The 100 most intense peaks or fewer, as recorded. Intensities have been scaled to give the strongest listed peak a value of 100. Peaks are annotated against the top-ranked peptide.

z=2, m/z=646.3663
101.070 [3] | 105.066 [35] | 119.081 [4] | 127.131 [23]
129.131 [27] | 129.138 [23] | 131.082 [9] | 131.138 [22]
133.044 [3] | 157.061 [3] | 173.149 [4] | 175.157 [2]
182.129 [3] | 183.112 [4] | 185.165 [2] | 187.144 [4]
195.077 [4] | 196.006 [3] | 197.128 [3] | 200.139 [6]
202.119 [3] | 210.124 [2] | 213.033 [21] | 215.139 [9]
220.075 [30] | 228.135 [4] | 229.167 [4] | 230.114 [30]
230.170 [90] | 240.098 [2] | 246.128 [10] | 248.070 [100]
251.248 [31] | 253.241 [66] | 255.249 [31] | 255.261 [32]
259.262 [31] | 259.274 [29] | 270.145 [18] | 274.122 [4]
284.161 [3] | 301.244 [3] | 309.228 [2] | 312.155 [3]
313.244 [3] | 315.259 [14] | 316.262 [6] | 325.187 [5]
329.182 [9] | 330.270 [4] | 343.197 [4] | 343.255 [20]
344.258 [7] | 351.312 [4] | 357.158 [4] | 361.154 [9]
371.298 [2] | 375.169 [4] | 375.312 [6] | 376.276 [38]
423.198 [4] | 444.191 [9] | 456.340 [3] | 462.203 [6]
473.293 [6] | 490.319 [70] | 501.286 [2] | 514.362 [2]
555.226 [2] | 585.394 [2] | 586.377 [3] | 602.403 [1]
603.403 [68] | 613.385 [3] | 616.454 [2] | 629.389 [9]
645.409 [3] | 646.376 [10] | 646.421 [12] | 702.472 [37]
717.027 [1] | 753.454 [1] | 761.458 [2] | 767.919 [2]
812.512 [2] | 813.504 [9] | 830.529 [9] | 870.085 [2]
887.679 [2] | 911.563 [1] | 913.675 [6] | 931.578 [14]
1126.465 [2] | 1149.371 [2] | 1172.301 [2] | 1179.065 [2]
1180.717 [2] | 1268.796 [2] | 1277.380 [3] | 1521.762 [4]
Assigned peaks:
m/z 376.276: y1 +K(tmt)
m/z 490.319: y2 +N
m/z 603.403: y3 +I
m/z 702.472: y4 +V
m/z 830.529: y5 +Q
m/z 931.578: y6 +T
m/z 248.070: b2 +SC(cam)
m/z 361.154: b3 +I
m/z 462.203: b4 +T
m/z 473.293: y2-17
m/z 585.394: y3-18
m/z 586.377: y3-17
m/z 813.504: y5-17
m/z 444.191: b4-18
m/z 220.075: a2
m/z 325.187: internal ITQ-18
m/z 329.182: internal TQV
m/z 343.197: internal ITQ
m/z 357.158: internal C(cam)IT-18
m/z 375.169: internal C(cam)IT
m/z 101.070: immonium Q
m/z 133.044: immonium C(cam)
m/z 230.170: tag ion
m/z 127.131: tag reporter
m/z 129.131: tag reporter
m/z 129.138: tag reporter
m/z 131.138: tag reporter
Likeliest peptide: SC(cam)ITQVINK(tmt)
Reliability: 0.99
Formula: C52[13C]4H99N14[15N]O17S
Mass error: +0.9 ppm
Backbone bonds with an ion: 7 of 8
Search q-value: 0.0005
Organism: Mytilus galloprovincialis
Precursor neutral mass: 1290.718 Da
Order not shown by the fragments: S1-C2

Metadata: Source organism: Mytilus galloprovincialis. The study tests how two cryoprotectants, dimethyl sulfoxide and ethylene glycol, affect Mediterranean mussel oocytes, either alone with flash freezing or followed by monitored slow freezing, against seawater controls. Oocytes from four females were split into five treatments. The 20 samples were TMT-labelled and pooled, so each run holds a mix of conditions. The sample: material: oocytes; multiplexed conditions: seawater control, DMSO 1.5 M, ethylene glycol 1.5 M, each cryoprotectant with flash freezing or monitored slow freezing; fraction: 4. The enzyme used for digestion was trypsin. Acquisition was done on LTQ Orbitrap Elite.